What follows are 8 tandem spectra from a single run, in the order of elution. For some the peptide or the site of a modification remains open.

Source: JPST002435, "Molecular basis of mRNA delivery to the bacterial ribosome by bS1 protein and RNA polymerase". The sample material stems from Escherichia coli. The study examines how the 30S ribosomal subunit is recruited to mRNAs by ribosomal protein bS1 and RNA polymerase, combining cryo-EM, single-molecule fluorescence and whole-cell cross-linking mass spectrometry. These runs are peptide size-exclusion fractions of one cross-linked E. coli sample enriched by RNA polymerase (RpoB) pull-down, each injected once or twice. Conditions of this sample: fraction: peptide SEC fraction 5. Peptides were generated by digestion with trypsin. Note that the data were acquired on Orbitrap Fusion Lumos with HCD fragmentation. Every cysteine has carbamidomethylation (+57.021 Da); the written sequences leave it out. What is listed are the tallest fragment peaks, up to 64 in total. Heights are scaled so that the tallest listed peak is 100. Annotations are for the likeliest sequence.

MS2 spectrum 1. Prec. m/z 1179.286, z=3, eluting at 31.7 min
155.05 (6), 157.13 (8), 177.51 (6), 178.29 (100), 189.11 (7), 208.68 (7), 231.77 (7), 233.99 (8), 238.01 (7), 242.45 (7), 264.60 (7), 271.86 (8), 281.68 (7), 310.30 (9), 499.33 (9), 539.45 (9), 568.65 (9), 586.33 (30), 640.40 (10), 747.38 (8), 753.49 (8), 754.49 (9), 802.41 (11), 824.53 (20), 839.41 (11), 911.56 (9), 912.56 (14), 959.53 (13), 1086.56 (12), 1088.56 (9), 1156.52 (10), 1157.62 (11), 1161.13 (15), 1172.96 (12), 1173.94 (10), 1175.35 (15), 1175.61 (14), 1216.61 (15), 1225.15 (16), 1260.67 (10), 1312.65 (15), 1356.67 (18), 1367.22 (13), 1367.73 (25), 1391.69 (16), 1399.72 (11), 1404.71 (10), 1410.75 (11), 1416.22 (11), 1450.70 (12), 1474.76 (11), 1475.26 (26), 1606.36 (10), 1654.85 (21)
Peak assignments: y5 at 586.33; y7 at 802.41; y10 at 1086.56; y13 at 1399.72; y25^2 at 1312.65; y27^2 at 1391.69; b6 at 640.40; b7 at 753.49; b8 at 824.53; b9 at 911.56; b19^2 at 959.53; b24^2 at 1225.15; b25^2 at 1260.67; b27^2 at 1367.22; b28^2 at 1410.75; b29^2 at 1475.26; b24-NH3^2 at 1216.61; precursor-CH4SO^3 at 1157.62; precursor-H2O^3 at 1172.96; b7+i at 754.49; b9+i at 912.56; b27^2+i at 1367.73
Possible sequences:
1. KVAEVILASPDN[+0.9840]AIHSSIAAM[+15.9949]ALEANVSEPTVNR with an M+1 precursor | 85%
2. KVAEVILASPDNAIHSSIAAM[+15.9949]ALEANVSEPTVNR with an M+2 precursor | 5%
Deamidation and a 13C precursor both add about 1 Da.
Modified residues: deamidation on N12 and oxidation on M21
Share of listed intensity explained: 44%

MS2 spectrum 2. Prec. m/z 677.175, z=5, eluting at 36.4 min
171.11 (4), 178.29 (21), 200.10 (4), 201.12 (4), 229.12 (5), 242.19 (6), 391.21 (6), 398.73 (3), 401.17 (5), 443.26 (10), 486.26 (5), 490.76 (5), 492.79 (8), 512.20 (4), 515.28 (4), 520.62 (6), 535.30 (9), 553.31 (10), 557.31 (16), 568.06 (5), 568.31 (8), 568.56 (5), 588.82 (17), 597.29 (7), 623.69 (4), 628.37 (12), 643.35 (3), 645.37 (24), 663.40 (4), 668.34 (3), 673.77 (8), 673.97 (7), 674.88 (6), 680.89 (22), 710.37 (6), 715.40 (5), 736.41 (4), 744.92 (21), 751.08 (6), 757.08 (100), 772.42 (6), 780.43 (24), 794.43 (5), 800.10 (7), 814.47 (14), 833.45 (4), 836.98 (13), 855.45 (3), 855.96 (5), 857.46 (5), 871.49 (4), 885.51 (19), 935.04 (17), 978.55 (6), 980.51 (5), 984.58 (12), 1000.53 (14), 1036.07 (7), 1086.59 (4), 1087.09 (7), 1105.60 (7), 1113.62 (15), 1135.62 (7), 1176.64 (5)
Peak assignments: y5 at 535.30; y6 at 663.40; y10 at 1105.60; y10^2 at 553.31; y11 at 1176.64; y11^2 at 588.82; y12^2 at 645.37; y13^2 at 680.89; y14^2 at 744.92; y15^2 at 780.43; y15^3 at 520.62; y16^2 at 836.98; y18^2 at 935.04; y18^3 at 623.69; y19^2 at 978.55; y20^2 at 1036.07; y21^2 at 1086.59; y22^3 at 757.08; y23^3 at 800.10; b5 at 515.28; b6 at 628.37; b7 at 715.40; b8 at 814.47; b9 at 885.51; b9^2 at 443.26; b10 at 984.58; b10^2 at 492.79; b11 at 1113.62; b11^2 at 557.31; b17^2 at 855.45; y14-NH3^2 at 736.41; b8-H2O^2 at 398.73; precursor-NH3^5 at 673.77; internal VA at 171.11; internal AQ at 200.10; internal IS at 201.12; internal DL at 229.12; internal IK at 242.19; internal PTDS at 401.17; internal PTDSPV at 597.29; precursor-NH3^5+i at 673.97; b17^2+i at 855.96; y21^2+i at 1087.09
Possible sequences:
1. GKTDLISVAVEPTDSPVIAQALAGEE[+14.0157]IKPGPHK | 45%
2. GKTDLISVAVEPTDSPVIAQALAGE[+14.0157]EIKPGPHK | 40%
Same sequence; the site is what is uncertain.

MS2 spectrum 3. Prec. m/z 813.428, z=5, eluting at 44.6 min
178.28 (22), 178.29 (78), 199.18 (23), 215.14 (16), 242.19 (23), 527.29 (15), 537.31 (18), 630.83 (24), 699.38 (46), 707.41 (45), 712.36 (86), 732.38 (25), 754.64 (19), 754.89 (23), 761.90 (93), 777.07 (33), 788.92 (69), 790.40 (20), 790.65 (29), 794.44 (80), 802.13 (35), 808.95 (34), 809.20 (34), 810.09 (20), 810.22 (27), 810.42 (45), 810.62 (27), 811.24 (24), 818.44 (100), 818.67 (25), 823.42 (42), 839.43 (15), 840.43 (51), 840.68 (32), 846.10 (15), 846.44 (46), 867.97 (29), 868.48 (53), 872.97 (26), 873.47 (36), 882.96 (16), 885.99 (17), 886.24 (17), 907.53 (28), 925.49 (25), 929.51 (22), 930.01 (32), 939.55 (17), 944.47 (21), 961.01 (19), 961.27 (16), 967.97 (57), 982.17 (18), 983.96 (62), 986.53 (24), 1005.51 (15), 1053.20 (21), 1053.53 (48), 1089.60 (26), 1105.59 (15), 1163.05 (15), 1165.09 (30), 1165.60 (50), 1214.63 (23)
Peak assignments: y6 at 699.38; y11^2 at 630.83; y12^2 at 712.36; y13^2 at 761.90; y14^2 at 818.44; y15^2 at 867.97; y16^2 at 925.49; b13^2 at 732.38; b14^2 at 788.92; b16^2 at 872.97; b17^2 at 929.51; b18^2 at 986.53; b21^2 at 1165.09; b21^3 at 777.07; b22^2 at 1214.63; b22^3 at 810.09; b10-H2O at 1105.59; b22^3+i at 810.42; y15^2+i at 868.48; b16^2+i at 873.47; b17^2+i at 930.01; b21^2+i at 1165.60
Possible sequences:
1. LFLTHGHLFGPENLPALNQNDVLVYGH[+15.9949]THLPVAEQR | 20%
2. LFLTHGHLFGPENLPALNQNDVLVYGHTH[+15.9949]LPVAEQR | 20%
Same sequence; the site is what is uncertain.

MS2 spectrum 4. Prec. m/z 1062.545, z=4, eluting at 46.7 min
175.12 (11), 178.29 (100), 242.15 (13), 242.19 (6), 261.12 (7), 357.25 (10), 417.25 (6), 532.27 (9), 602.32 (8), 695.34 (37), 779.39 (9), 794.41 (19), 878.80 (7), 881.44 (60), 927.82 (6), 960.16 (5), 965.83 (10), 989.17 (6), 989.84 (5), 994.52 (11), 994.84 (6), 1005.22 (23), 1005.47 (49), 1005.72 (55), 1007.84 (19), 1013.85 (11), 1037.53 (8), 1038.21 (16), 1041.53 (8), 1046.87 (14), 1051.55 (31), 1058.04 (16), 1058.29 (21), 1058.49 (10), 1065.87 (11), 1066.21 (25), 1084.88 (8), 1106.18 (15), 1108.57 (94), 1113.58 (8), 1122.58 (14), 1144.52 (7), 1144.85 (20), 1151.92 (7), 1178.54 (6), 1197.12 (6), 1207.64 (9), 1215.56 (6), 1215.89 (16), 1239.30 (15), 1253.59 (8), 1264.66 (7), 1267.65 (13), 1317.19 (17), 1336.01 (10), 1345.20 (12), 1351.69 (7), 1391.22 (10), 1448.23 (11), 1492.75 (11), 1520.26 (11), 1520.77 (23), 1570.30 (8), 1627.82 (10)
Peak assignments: no ion series assigned
Possible sequences: none found

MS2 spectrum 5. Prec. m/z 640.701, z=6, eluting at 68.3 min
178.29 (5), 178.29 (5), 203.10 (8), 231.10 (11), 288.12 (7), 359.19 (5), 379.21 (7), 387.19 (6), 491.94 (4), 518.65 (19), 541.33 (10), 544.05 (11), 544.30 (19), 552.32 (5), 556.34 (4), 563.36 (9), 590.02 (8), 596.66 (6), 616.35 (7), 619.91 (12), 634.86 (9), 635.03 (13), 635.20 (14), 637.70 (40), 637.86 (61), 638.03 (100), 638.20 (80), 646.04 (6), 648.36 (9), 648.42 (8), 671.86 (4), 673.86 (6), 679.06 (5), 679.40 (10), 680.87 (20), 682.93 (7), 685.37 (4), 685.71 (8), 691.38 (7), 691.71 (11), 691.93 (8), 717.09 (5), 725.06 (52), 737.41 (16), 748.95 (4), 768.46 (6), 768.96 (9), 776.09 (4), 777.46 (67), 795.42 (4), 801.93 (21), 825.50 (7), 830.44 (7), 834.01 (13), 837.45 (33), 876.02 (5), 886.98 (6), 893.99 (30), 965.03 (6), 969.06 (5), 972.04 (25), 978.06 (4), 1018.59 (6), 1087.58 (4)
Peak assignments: y9^2 at 552.32; y10^2 at 616.35; y11^2 at 680.87; y12^2 at 737.41; y12^3 at 491.94; y13^2 at 801.93; y14^2 at 837.45; y15^2 at 893.99; y17^2 at 972.04; y17^3 at 648.36; y18^3 at 691.38; y19^3 at 725.06; b4 at 379.21; b11^2 at 563.36; b12^2 at 619.91; b13^2 at 648.42; b14^2 at 691.93; b15^2 at 748.95; b16^2 at 777.46; b16^3 at 518.65; b17^2 at 834.01; b17^3 at 556.34; b18^3 at 590.02; y11-H2O^2 at 671.86; b14-H2O^2 at 682.93; b16-H2O^2 at 768.46; b16-NH3^2 at 768.96; b17-NH3^2 at 825.50; b18-NH3^2 at 876.02; b20-NH3^2 at 969.06; b21-NH3^2 at 1018.59; precursor-H2O^6 at 637.70; precursor-NH3^6 at 637.86; internal TE-CO at 203.10; internal TE at 231.10; internal TEG at 288.12; internal TEGV at 387.19; precursor-NH3^6+i at 638.03; precursor-NH3^6+2i at 638.20; y18^3+i at 691.71
Possible sequences:
1. GLAHPLKPVVLLGSNGLTEGVLAEIEQALE[+14.0157]HHELIK | 20%
2. GLAHPLKPVVLLGSNGLTEGVLAEIEQALEHHE[+14.0157]LIK | 20%
Same sequence; the site is what is uncertain.

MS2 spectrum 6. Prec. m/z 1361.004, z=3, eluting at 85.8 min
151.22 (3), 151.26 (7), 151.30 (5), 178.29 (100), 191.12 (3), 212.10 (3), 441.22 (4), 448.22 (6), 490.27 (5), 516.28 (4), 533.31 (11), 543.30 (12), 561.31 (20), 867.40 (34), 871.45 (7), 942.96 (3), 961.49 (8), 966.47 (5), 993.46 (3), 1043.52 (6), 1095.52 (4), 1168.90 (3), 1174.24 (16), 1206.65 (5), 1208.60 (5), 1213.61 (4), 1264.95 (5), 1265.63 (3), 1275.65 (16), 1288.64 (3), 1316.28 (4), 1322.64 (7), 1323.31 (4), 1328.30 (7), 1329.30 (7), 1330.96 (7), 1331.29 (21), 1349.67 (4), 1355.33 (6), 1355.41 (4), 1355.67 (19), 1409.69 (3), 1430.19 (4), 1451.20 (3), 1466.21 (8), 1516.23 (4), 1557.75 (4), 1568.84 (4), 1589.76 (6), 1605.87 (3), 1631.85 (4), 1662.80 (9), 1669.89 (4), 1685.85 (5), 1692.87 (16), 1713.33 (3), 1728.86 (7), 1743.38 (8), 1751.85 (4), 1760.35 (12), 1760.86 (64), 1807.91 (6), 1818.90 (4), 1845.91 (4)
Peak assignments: y3 at 441.22; y7 at 867.40; y8 at 966.47; y9 at 1095.52; y10 at 1208.60; y11 at 1322.64; y16^2 at 942.96; y25^2 at 1466.21; y28^2 at 1662.80; y30^2 at 1760.86; y32^2 at 1845.91; b5 at 448.22; b6 at 561.31; b12 at 1265.63; y30-H2O^2 at 1751.85; b6-H2O at 543.30; a2 at 191.12; a6 at 533.31; precursor-NH3^3 at 1355.33; precursor-NH3^3+i at 1355.67
Possible sequences:
1. AFATGLPVFM[+15.9949]VN[+0.9840]TNTWQTSLSLQSFNLEVPVDDHER | 60%
2. AFATGLPVFM[+15.9949]VNTN[+0.9840]TWQTSLSLQSFNLEVPVDDHER | 10%
Same sequence; the site is what is uncertain.

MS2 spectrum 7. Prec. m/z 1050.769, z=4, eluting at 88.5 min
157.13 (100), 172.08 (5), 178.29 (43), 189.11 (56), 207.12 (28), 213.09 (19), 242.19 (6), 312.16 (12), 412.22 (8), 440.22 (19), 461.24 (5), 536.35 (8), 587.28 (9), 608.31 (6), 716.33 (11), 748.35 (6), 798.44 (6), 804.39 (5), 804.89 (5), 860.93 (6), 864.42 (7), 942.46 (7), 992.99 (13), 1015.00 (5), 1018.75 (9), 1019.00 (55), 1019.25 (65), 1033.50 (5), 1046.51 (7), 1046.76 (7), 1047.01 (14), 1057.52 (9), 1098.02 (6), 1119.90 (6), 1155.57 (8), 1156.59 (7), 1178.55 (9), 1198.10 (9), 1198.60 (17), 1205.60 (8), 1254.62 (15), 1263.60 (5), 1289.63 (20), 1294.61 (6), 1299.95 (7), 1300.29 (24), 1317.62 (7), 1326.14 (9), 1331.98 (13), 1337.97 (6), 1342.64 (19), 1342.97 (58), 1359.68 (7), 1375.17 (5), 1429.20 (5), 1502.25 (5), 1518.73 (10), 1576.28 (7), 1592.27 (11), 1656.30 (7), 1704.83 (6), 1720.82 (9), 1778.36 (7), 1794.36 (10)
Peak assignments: no ion series assigned
Possible sequences: no peptide assigned

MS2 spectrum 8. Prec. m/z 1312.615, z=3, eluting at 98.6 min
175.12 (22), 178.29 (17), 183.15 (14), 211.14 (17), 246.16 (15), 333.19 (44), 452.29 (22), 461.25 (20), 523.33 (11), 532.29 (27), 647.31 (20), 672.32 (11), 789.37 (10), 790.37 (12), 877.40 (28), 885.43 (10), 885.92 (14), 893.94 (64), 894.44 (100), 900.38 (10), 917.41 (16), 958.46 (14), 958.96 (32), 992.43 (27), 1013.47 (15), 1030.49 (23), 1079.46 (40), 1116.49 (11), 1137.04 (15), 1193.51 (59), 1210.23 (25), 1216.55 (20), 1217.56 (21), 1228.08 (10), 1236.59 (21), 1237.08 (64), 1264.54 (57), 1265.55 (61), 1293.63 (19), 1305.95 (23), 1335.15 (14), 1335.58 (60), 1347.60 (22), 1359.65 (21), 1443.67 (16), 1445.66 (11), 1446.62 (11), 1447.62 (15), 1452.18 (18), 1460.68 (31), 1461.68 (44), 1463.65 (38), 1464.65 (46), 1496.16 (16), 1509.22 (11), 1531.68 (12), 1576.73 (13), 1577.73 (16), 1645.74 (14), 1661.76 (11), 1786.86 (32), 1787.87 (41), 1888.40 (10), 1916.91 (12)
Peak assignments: y1 at 175.12; b16^2 at 885.43; b17 at 1916.91; b17^2 at 958.96; b20^2 at 1137.04; precursor-H2O^3 at 1305.95; b16^2+i at 885.92
Possible sequences:
1. MM[+15.9949]RPGEPPTREAAESLFENLFFSEDRYDLSAVGR with an M+2 precursor | 30%
2. M[+15.9949]MRPGEPPTREAAESLFENLFFSEDRYDLSAVGR with an M+2 precursor | 15%
3. MMRP[+15.9949]GEPPTREAAESLFENLFFSEDRYDLSAVGR with an M+2 precursor | 10%
Same sequence; the site is what is uncertain.